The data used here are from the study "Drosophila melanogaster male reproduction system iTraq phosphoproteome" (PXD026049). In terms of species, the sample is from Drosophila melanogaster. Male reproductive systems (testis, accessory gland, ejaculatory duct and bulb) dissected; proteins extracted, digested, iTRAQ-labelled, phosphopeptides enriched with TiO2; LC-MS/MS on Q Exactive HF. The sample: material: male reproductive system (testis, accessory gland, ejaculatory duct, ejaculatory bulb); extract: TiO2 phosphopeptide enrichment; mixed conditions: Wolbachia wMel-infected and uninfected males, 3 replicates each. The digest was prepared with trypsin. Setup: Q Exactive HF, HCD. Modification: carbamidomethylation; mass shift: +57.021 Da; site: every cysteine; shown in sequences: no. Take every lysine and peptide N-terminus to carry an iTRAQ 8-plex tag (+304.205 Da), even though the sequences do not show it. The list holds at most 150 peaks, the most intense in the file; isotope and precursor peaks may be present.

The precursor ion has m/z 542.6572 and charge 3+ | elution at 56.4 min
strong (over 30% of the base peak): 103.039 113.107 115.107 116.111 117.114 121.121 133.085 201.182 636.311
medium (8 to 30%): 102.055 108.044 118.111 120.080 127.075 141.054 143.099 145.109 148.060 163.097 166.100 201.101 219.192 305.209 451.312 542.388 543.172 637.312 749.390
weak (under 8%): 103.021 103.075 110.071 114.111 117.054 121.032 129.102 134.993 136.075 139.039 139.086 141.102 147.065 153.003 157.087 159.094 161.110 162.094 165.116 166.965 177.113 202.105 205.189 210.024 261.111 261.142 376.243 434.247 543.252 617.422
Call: ESDILAKLE
How sure: good
PTMs: only the fixed ones; Elemental formula: C58[13C]14H124N16[15N]2O23; Error: +0.0 ppm; Explained intensity: 49%; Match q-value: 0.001; Order taken from the database: S2-D3, L5-K7
Annotation: 102.055 (immonium E); 113.107 (reporter); 114.111 (reporter); 115.107 (reporter); 116.111 (reporter); 117.114 (reporter); 118.111 (reporter); 121.121 (reporter); 148.060 (y1+); 261.142 (y2+); 305.209 (tag ion); 434.247 (b1+); 617.422 (int(LAK)); 636.311 (b3+); 637.312 (b3+ isotope); 749.390 (b4+)